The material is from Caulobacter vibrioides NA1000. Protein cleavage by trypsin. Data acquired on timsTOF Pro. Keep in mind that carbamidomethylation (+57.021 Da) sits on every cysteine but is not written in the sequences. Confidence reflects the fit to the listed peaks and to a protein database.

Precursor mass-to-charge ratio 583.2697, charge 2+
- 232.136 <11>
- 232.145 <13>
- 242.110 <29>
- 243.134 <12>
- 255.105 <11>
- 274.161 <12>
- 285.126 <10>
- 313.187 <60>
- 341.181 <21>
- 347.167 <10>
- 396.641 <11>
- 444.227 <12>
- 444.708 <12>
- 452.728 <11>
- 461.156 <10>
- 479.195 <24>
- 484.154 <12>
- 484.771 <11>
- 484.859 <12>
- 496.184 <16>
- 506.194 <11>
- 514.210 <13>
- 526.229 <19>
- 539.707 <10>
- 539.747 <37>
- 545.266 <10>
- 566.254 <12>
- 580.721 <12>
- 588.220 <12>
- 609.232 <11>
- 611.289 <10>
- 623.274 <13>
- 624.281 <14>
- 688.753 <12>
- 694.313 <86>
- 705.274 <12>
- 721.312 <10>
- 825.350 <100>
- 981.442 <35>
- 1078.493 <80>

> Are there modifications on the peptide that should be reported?
No, there is none to report.

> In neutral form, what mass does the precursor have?
1164.525 Da. Working: subtract the proton mass 1.00728 from the m/z, then multiply by 2.

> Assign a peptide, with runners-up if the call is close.
SPGVMAFEDGR
Posterior probability: 99%
Not ruled out: none found

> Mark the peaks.
825.35 y7
694.31 y6
1078.49 y10
313.19 a4
539.75 y10++
981.44 y9
242.11 b3
479.20 int(MAFE)
341.18 b4
623.27 y5
347.17 y3

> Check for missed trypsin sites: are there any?
No missed cleavages.